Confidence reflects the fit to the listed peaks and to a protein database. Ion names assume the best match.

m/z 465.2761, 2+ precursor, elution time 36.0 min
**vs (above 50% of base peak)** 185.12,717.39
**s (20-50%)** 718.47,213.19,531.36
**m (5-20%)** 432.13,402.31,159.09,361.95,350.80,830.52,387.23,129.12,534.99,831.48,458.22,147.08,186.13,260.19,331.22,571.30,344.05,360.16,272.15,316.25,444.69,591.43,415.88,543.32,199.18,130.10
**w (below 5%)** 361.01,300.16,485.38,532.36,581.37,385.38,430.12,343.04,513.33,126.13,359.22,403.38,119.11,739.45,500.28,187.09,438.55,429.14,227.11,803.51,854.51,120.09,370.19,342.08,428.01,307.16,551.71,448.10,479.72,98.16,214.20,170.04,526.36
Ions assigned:
ion	m/z
y1	147.08
y2	260.19
y3	331.22
y4	402.31
y5	531.36
y6	717.39
y6^2	359.22
y7	830.52
b2	213.19
y1-H2O	129.12
y5-H2O	513.33
b5-H2O	581.37
a2	185.12
a4	500.28
a5	571.30
immonium W	159.09
y4 iso1	403.38
y5 iso1	532.36
y6 iso1	718.47
y7 iso1	831.48
Candidates, best first:
#1 VLWEAALK (0.99)
Modifications: none; Molecular formula: C45H72N10O11; Error: -0.6 ppm; Bonds covered: 7 of 7; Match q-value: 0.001; Protein match: Phosphoribosyltransferase (Ccel_0414, B8I5Y1); Precursor neutral mass: 928.538 Da; Stretches of unproven order: none

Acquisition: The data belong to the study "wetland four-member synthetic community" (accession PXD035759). Conditions of this sample: organism: Ruminiclostridium cellulolyticum + Desulfovibrio vulgaris + Methanospirillum hungatei + Methanosaeta concilii; strain: H10 + Hildenborough + JF-1 + GP6; material: cells (quad-culture cell pellet); medium: modified VM medium with 10 g/L cellulose. The enzyme used for digestion was trypsin. Mass spectrometer: LTQ Orbitrap Elite. Fragmentation method: HCD. Low-resolution MS/MS; allow 0.5 m/z on fragment masses.